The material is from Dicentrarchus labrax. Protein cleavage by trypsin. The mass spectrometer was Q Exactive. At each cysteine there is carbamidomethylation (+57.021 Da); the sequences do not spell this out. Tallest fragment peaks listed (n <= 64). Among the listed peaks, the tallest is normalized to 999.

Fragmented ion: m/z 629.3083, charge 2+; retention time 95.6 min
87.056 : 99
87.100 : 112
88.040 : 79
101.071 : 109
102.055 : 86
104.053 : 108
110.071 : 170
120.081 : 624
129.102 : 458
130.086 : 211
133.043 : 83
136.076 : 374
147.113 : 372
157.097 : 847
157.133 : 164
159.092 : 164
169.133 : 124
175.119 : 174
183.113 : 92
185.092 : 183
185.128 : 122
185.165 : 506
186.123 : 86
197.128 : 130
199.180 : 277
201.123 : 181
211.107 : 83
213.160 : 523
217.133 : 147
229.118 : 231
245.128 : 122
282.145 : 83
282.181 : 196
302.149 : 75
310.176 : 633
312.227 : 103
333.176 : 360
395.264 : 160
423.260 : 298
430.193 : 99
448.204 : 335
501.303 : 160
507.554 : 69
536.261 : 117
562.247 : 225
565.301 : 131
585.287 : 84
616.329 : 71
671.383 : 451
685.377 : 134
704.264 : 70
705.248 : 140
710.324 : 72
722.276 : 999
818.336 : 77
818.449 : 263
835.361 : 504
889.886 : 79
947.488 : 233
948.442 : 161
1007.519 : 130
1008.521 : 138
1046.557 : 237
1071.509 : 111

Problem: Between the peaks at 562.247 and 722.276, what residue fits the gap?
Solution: That is a gap of 160.029, so it matches cysteine (C) with carbamidomethylation (residue mass 160.031).

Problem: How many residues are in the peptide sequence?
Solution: Peptide length = 11 residues.

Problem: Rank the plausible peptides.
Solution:
* (-17.03)-QVVLICNDGEK [almost certain, 99%]

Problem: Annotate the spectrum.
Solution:
- y1, 147.113
- y3, 333.176
- y4, 448.204
- y5, 562.247
- y6, 722.276
- y7, 835.361
- y8, 948.442
- b2, 211.107
- b3, 310.176
- b4, 423.260
- y1-H2O, 129.102
- y1-NH3, 130.086
- y4-H2O, 430.193
- y6-H2O, 704.264
- y6-NH3, 705.248
- y7-NH3, 818.336
- a2, 183.113
- a3, 282.181
- a4, 395.264
- imm. N, 87.056
- imm. D, 88.040
- imm. Q, 101.071
- imm. E, 102.055
- imm. C(cam), 133.043
Apparently also in the isolation window: IVVEFPQGLTR [z=2] - y1 175.119, b2 213.160, b3 312.227, y6 671.383, y7 818.449, y8 947.488, y9 1046.557